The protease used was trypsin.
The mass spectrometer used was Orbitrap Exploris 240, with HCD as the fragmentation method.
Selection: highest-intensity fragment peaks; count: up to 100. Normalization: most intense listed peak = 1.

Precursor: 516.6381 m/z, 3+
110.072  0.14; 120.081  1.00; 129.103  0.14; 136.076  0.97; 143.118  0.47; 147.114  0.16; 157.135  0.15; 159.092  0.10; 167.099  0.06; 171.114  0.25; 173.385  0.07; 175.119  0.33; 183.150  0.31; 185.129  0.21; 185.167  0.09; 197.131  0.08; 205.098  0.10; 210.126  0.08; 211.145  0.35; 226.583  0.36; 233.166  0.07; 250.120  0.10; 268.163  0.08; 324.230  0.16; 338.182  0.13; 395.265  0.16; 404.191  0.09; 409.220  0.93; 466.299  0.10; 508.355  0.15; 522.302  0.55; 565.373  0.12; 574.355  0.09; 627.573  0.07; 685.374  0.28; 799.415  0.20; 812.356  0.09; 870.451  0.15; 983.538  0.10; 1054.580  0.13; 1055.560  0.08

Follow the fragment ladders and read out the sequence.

Neutral precursor mass: 1546.892 Da, from m/z 516.6381 at charge 3+.

y ladder as read from the C-terminus, with water plus a proton (19.018) as the base:
y1 175.119: +156.101 = R
y2 338.182: +163.063 = Y
y3 409.220: +71.038 = A
y4 522.302: +113.082 = L/I
y5 685.374: +163.072 = Y
y6 799.415: +114.041 = N
y7 870.451: +71.036 = A
y8 983.538: +113.087 = L/I
y9 1054.580: +71.042 = A
From the final y ion to the whole peptide (MH+): 493.32 = a gap, not read here

b ions in order from the N-terminus, measured from a proton (1.007):
b2 171.114: +170.107 = possibly A + V, or G + L/I (order not shown)
b3 268.163: +97.049 = P
b 565.373: +297.210 = a gap, not read here

Between the cleavages of b 268.163 and y 1054.580, by the precursor mass: 226.16 = tentatively L/I + L/I

Partial sequence: [gap 170.107]P[gap 226.16]ALANYLAYR. L = Leu or Ile.

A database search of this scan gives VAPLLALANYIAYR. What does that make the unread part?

The gap of 170.107 is VA, calculated 170.106.
The gap of 226.16 is LL, calculated 226.168.
Peptide mass: 1546.887 Da (calculated).

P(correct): 0.99
Explained peaks:
m/z 175.12: y1
m/z 338.18: y2
m/z 409.22: y3
m/z 522.30: y4
m/z 685.37: y5
m/z 799.42: y6
m/z 870.45: y7
m/z 983.54: y8
m/z 1054.58: y9
m/z 171.11: b2
m/z 268.16: b3
m/z 565.37: b6
m/z 143.12: a2
m/z 157.14: int LA-CO
m/z 183.15: int PL-CO
m/z 185.13: int LA
m/z 211.15: int PL
m/z 324.23: int PLL
m/z 395.27: int APLL
m/z 508.36: int PLLAL
m/z 136.08: imm. Y